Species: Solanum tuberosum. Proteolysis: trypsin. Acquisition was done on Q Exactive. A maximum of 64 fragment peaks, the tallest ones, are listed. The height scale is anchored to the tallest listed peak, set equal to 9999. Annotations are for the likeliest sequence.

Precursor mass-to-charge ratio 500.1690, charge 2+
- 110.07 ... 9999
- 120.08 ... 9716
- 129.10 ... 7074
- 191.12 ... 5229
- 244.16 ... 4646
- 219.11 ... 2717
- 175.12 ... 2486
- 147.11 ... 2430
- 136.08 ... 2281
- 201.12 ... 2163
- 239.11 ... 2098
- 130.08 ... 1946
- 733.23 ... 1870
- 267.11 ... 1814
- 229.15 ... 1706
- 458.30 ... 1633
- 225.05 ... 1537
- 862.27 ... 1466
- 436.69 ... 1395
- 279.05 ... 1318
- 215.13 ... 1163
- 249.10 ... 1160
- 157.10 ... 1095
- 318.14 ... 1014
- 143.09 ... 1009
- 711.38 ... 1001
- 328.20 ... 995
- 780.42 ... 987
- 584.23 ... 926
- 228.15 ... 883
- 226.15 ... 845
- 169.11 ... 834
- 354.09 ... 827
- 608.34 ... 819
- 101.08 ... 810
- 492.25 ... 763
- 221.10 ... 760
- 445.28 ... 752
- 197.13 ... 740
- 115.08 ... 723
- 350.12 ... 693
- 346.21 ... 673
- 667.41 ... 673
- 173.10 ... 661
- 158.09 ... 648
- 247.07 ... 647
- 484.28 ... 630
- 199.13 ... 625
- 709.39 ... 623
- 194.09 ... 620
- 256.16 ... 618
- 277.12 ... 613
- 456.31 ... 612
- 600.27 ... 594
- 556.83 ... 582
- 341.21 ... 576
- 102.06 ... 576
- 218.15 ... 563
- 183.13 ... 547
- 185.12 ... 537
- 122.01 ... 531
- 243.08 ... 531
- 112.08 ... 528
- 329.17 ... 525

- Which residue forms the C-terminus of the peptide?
  The residue is arginine (R).

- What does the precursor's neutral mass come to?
  The neutral mass is 998.323 Da, from (m/z − 1.00728) × 2.

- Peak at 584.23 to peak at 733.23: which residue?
  A residue mass of 149.00, that of cysteine (C) with methylthio (MMTS) blocking, matches the observed gap of 149.00.

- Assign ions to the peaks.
  H immonium = 110.07; y1 = 175.12; Y immonium = 136.08; a2 = 239.11; y5 = 733.23; b2 = 267.11; y6 = 862.27; b2-H2O = 249.10; y4 = 584.23

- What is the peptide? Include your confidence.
  HEC[+45.9877]PC[+45.9877]YR (prob. 0.95)
Apparently also in the isolation window: AFATYVQAK, 2+, precursor 499.77. Ions: y1 = 147.11; y2 = 218.15; y3 = 346.21; y4 = 445.28; y6 = 709.39; y7 = 780.42